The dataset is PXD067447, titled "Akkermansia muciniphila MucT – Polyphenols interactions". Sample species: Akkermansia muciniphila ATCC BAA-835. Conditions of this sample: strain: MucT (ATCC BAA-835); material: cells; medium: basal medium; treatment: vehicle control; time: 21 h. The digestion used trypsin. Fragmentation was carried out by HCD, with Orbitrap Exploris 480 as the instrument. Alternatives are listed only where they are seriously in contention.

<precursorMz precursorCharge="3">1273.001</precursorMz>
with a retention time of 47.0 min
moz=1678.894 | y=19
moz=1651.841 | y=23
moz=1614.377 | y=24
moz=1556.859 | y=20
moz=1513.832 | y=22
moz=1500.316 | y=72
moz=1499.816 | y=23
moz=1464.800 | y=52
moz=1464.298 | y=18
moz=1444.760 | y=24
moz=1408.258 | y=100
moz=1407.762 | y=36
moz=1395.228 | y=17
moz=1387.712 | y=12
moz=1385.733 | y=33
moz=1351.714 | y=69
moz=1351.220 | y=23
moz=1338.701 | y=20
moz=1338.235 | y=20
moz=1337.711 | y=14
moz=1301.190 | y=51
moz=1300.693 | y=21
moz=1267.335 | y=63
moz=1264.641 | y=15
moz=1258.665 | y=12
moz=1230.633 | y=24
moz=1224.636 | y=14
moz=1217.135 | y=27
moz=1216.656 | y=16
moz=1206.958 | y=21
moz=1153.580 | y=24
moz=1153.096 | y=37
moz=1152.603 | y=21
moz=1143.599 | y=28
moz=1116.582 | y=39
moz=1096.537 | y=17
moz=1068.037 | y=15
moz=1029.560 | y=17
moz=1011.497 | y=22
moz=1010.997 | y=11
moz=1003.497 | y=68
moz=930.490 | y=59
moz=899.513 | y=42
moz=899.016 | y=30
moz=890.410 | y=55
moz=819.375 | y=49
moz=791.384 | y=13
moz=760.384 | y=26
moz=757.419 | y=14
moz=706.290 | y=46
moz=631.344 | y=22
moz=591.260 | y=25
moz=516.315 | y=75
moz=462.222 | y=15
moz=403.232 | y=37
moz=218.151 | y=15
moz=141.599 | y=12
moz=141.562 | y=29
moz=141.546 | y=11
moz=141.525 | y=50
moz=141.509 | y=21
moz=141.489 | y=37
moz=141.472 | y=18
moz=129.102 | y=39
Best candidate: KAMMEDIAILTGGKCITEDLGIKLENVGIEDLGQAK
Estimated confidence: near certain
Calculated mass: 3815.9723 Da
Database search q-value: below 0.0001
Taxon: Akkermansia muciniphila
Order not shown by the fragments: K1-M4, G12-D19, L20-I22, L24-E25, G28-I29, G33-Q34, A35-K36
Peak assignments:
moz=1678.894 | y=19 | annotation=n/a
moz=1651.841 | y=23 | annotation=n/a
moz=1614.377 | y=24 | annotation=n/a
moz=1556.859 | y=20 | annotation=n/a
moz=1513.832 | y=22 | annotation=y_14
moz=1500.316 | y=72 | annotation=y_29++ isotope
moz=1499.816 | y=23 | annotation=y_29++
moz=1464.800 | y=52 | annotation=y_28++ isotope
moz=1464.298 | y=18 | annotation=y_28++
moz=1444.760 | y=24 | annotation=n/a
moz=1408.258 | y=100 | annotation=y_27++ isotope
moz=1407.762 | y=36 | annotation=y_27++
moz=1395.228 | y=17 | annotation=n/a
moz=1387.712 | y=12 | annotation=n/a
moz=1385.733 | y=33 | annotation=y_13
moz=1351.714 | y=69 | annotation=y_26++ isotope
moz=1351.220 | y=23 | annotation=y_26++
moz=1338.701 | y=20 | annotation=n/a
moz=1338.235 | y=20 | annotation=n/a
moz=1337.711 | y=14 | annotation=b_25++
moz=1301.190 | y=51 | annotation=y_25++ isotope
moz=1300.693 | y=21 | annotation=y_25++
moz=1267.335 | y=63 | annotation=prec-NH3+++
moz=1264.641 | y=15 | annotation=n/a
moz=1258.665 | y=12 | annotation=n/a
moz=1230.633 | y=24 | annotation=n/a
moz=1224.636 | y=14 | annotation=n/a
moz=1217.135 | y=27 | annotation=n/a
moz=1216.656 | y=16 | annotation=b_23++
moz=1206.958 | y=21 | annotation=n/a
moz=1153.580 | y=24 | annotation=n/a
moz=1153.096 | y=37 | annotation=b_22++ isotope
moz=1152.603 | y=21 | annotation=b_22++
moz=1143.599 | y=28 | annotation=y_11
moz=1116.582 | y=39 | annotation=b_10
moz=1096.537 | y=17 | annotation=n/a
moz=1068.037 | y=15 | annotation=n/a
moz=1029.560 | y=17 | annotation=y_10
moz=1011.497 | y=22 | annotation=b_19++ isotope
moz=1010.997 | y=11 | annotation=b_19++
moz=1003.497 | y=68 | annotation=b_9
moz=930.490 | y=59 | annotation=y_9
moz=899.513 | y=42 | annotation=y_17++ isotope
moz=899.016 | y=30 | annotation=y_17++
moz=890.410 | y=55 | annotation=b_8
moz=819.375 | y=49 | annotation=b_7
moz=791.384 | y=13 | annotation=a_7
moz=760.384 | y=26 | annotation=y_7
moz=757.419 | y=14 | annotation=y_14++
moz=706.290 | y=46 | annotation=b_6
moz=631.344 | y=22 | annotation=y_6
moz=591.260 | y=25 | annotation=b_5
moz=516.315 | y=75 | annotation=y_5
moz=462.222 | y=15 | annotation=b_4
moz=403.232 | y=37 | annotation=y_4
moz=218.151 | y=15 | annotation=y_2
moz=141.599 | y=12 | annotation=n/a
moz=141.562 | y=29 | annotation=n/a
moz=141.546 | y=11 | annotation=n/a
moz=141.525 | y=50 | annotation=n/a
moz=141.509 | y=21 | annotation=n/a
moz=141.489 | y=37 | annotation=n/a
moz=141.472 | y=18 | annotation=n/a
moz=129.102 | y=39 | annotation=y_1-H2O